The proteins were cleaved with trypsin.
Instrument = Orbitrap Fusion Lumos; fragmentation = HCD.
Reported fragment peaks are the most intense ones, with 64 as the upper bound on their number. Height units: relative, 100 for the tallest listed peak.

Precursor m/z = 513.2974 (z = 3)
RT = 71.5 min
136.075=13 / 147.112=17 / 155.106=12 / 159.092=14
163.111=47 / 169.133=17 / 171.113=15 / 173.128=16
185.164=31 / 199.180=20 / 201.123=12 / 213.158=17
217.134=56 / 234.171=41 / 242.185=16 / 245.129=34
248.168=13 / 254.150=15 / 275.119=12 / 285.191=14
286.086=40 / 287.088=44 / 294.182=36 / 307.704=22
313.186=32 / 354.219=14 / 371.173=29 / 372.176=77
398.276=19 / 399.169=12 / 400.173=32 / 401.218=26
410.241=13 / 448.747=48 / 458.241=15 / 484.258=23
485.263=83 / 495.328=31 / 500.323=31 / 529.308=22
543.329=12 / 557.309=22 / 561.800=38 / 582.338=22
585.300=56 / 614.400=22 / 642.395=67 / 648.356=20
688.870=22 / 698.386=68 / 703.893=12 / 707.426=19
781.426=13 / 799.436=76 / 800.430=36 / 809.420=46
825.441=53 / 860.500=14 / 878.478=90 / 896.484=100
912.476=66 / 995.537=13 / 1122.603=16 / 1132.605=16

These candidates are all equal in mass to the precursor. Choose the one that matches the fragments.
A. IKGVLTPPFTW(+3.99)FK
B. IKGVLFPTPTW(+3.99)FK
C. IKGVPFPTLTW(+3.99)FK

C. Tally of matched b and y ions: 6 for A, 6 for B and 13 for C.

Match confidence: fairly confident, 90%
Marked peaks: 896.48 y7, 878.48 y7-H2O, 799.44 y6, 698.39 y5, 642.40 b6, 585.30 y4, 448.75 y7++, 561.80 y9-H2O++, 294.18 y2, 313.19 b6-NH3++, 495.33 b5, 401.22 int(GVPF), 484.26 y3, 614.40 a6, 398.28 b4, 147.11 y1, 1122.60 y9-H2O, 242.19 b2, 254.15 int(GVP), 285.19 int(KGV), 159.09 immonium W, 248.17 b5++, 781.43 y6-H2O, 703.89 y12-H2O++